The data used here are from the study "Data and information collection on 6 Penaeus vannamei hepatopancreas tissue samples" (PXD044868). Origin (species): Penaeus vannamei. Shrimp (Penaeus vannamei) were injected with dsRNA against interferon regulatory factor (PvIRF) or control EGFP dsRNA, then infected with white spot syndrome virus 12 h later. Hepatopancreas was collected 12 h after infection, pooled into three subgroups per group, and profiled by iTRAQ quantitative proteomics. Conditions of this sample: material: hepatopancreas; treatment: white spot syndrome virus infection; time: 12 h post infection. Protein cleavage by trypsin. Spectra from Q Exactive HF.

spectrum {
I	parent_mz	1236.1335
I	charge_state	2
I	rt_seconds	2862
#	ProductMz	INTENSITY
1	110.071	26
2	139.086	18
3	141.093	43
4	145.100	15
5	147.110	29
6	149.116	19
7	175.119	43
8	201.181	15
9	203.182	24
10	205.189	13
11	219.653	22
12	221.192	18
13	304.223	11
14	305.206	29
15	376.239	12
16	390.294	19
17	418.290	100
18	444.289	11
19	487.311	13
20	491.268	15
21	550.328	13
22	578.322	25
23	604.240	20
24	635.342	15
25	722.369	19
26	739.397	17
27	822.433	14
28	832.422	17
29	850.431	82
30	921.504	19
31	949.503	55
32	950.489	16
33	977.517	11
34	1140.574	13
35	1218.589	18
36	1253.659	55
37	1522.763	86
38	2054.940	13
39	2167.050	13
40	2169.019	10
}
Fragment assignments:
175.119 y_1
390.294 a_1
418.290 b_1
444.289 y_4
550.328 a_2
578.322 b_2
635.342 b_3
722.369 b_4
822.433 a_5
832.422 b_5-H2O
850.431 b_5
921.504 a_6
949.503 b_6
977.517 y_9
1140.574 y_10
1218.589 b_9
1253.659 y_11
1522.763 y_14
Best match: (itraq8)-LC(cam)GSQVPGDLYGFSNQAVVR 0.99
Formula: C101[13C]7H171N30[15N]O33S; Calculated monoisotopic mass: 2470.2581 Da; Error: -2.3 ppm; Intensity explained: 60%; Source protein: Putative cubilin-like (C7M84_017099, A0A3R7PZX7); Protein positions: 26-45